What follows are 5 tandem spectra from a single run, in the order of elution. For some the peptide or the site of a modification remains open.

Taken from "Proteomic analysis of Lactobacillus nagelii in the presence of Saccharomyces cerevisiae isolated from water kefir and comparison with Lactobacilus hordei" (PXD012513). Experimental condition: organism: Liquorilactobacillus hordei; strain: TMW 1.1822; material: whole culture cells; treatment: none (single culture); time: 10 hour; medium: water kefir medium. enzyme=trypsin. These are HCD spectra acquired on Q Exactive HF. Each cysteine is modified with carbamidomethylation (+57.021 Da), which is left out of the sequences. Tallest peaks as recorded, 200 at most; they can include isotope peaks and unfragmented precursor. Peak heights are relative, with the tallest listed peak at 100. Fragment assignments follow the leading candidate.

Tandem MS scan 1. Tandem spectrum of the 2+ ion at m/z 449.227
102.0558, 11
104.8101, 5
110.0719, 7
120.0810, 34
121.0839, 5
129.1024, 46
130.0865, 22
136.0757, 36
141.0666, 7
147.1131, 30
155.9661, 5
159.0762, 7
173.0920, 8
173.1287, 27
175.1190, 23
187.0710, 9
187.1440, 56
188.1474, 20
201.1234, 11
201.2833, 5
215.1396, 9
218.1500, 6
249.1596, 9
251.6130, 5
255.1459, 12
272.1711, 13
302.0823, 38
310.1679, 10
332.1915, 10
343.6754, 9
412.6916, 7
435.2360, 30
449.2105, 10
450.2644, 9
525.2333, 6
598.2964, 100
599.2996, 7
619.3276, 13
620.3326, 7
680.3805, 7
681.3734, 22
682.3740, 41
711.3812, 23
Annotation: imm Y at 136.08 | a2 at 159.08 | y1 at 175.12 | b2 at 187.07 | y2-NH3 at 255.15 | y2 at 272.17 | y3 at 435.24 | y4 at 598.30 | y4 M+1 at 599.30 | y5 at 711.38
Proposed peptide: ADIYYPR
Assignment confidence: confident
Other possibilities: nothing close
Calculated monoisotopic mass: 896.4392 Da
Cleavages seen: 5 of 6

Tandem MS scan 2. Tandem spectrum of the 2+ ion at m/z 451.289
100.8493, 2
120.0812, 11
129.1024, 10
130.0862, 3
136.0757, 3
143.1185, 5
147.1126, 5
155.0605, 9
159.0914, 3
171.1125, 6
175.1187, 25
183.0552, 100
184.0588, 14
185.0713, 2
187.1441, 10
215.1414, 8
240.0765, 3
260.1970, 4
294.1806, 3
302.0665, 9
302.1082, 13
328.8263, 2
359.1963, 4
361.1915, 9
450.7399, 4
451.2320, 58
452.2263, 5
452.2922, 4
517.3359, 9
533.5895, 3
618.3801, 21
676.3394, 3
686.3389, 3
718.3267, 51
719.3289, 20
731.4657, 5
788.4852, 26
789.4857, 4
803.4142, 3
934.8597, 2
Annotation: y1-H2O at 129.10 | y1-NH3 at 130.09 | a2 at 143.12 | y1 at 147.11 | b2 at 171.11 | y2 at 260.20 | y5 at 517.34 | y6 at 618.38 | y7 at 731.47 | y8 at 788.49 | y8 M+1 at 789.49
Proposed peptide: LGITSAVIK
Assignment confidence: confident
Other possibilities: nothing close
Calculated monoisotopic mass: 900.5644 Da
Cleavages seen: 6 of 8

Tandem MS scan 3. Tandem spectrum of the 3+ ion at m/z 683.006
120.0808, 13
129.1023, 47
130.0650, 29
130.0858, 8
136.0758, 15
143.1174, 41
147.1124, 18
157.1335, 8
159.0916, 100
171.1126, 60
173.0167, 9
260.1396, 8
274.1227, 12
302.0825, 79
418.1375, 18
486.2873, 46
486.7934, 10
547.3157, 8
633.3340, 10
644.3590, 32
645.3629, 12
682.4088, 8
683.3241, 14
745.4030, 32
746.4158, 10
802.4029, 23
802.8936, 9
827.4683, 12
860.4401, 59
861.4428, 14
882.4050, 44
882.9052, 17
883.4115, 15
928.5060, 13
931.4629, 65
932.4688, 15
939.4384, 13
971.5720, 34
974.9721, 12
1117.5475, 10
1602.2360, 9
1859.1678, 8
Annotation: y1-H2O at 129.10 | y1-NH3 at 130.09 | a2 at 143.12 | y1 at 147.11 | b2 at 171.11 | int(CEQ) at 418.14 | y9^2 at 486.29 | y9^2 M+1 at 486.79 | y6 at 633.33 | y7 at 746.42 | y14^2 at 802.40 | y15^2 at 882.41 | y15^2 M+1 at 882.91 | y15^2 M+2 at 883.41 | y9 at 971.57
Proposed peptide: VAICEQMEDPKLAQGMVK
Assignment confidence: fairly confident
Other possibilities: nothing close
Calculated monoisotopic mass: 2045.9948 Da
Cleavages seen: 7 of 17
Another precursor seems to contribute: TDKLVAAGATWADTPTEVAK, charge 3, m/z 682.36; its peaks: y6 at 644.36 | y7 at 745.40 | b10 at 928.51 | y10 at 1117.55

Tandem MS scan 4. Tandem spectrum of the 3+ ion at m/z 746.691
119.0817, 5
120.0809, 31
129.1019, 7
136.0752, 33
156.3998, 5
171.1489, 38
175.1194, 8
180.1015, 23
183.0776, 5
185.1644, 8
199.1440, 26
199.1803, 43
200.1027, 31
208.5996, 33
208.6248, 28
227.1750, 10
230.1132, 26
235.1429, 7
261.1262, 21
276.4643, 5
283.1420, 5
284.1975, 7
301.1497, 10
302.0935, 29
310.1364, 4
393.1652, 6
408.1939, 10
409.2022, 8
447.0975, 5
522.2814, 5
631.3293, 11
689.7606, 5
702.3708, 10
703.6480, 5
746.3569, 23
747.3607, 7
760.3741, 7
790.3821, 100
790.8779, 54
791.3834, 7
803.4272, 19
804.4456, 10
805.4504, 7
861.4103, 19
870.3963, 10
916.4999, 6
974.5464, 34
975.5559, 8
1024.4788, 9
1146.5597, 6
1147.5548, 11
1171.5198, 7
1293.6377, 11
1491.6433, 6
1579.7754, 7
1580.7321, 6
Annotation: imm F at 120.08 | imm Y at 136.08 | a2 at 171.15 | y1 at 175.12 | b2 at 199.14 | int(TQA-H2O) at 283.14 | int(TQA) at 301.15 | y5 at 631.33 | y6 at 760.37 | y13^2 at 790.38 | y13^2 M+1 at 790.88 | y13^2 M+2 at 791.38 | y7 at 861.41 | y14^2 at 870.40 | y8 at 1024.48
Proposed peptide: VVTQACPPDVFYTEFTHAR
Assignment confidence: fairly confident
Other possibilities: nothing close
Calculated monoisotopic mass: 2237.0575 Da
Cleavages seen: 8 of 18

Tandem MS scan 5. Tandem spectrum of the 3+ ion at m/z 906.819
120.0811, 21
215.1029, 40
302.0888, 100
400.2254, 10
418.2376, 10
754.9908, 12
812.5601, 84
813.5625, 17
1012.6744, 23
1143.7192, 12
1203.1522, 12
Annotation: imm F at 120.08 | b2 at 215.10 | y7 at 812.56 | y7 M+1 at 813.56 | y9 at 1012.67 | y10 at 1143.72 | y22^2 at 1203.15
Proposed peptide: VDVDQNQATASEFGIMSIPTLLIKK
Assignment confidence: tentative
Other possibilities: nothing close